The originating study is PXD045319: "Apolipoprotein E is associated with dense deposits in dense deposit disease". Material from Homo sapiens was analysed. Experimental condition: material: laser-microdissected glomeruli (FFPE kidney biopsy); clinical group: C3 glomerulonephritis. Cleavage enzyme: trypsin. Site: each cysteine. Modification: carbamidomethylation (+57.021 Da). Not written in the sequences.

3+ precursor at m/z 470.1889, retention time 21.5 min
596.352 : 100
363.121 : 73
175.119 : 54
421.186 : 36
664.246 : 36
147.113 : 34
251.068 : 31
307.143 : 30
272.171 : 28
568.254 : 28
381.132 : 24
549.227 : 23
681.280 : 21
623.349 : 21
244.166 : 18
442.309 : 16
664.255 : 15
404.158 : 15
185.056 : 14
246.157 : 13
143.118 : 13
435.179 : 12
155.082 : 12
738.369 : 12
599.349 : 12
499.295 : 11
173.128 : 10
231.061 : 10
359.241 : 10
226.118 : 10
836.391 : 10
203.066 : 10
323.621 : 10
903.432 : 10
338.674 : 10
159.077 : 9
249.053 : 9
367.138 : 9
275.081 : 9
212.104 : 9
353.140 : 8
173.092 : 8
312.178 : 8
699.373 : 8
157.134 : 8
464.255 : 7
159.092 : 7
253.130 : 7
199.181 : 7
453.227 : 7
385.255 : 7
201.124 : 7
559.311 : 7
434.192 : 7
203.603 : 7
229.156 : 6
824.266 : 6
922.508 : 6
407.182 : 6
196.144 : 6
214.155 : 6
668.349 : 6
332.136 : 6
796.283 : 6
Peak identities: 147.113: y1; 159.092: imm. W; 307.143: y2; 332.136: b5-H2O²⁺; 367.138: internal HND; 404.158: y3-NH3; 421.186: y3; 434.192: b3-H2O; 435.179: b3-NH3; 568.254: y4; 664.246: b5-NH3; 681.280: b5
Likeliest peptide: QWHNDCFNCK
Match probability: 99%
Modified residues: only the fixed ones | Monoisotopic mass: 1407.5448 Da | Precursor error: +0.0 ppm | Order not fixed by the main ion series: Q1-D5